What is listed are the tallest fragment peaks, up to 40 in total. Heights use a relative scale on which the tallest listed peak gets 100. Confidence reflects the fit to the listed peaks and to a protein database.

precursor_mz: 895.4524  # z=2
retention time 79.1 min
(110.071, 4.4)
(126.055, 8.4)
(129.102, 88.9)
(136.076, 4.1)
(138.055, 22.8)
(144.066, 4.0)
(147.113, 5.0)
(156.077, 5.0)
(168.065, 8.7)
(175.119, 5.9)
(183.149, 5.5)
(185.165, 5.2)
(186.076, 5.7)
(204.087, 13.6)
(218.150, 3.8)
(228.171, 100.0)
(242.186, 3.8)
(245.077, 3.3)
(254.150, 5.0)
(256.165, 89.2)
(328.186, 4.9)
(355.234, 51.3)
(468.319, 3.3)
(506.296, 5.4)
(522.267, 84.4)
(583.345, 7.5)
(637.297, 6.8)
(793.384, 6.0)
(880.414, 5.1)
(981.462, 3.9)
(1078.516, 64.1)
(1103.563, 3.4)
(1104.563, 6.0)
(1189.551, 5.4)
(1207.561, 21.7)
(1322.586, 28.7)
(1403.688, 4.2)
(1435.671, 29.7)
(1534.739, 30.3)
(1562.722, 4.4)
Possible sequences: {"(+57.02)-VVVLDEPTSGVDPYSR": 0.70}
Assignments: a2 at 228.171, b2 at 256.165, a1 at 129.102, y4 at 522.267, y10 at 1078.516, b3 at 355.234, y14 at 1534.739, y13 at 1435.671, y12 at 1322.586, y11 at 1207.561, b5 at 583.345, y5 at 637.297, y7 at 793.384, y1 at 175.119, y11-H2O at 1189.551, y8 at 880.414, VLD internal at 328.186, immonium Y at 136.076, y9 at 981.462, DE internal at 245.077, b4 at 468.319

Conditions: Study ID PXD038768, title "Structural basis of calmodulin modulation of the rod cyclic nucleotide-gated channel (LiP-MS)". Sample: Bos taurus. Recorded for this sample: material: rod outer segment membranes. The digest was prepared with trypsin. Fragmentation: HCD; instrument: Orbitrap Exploris 480.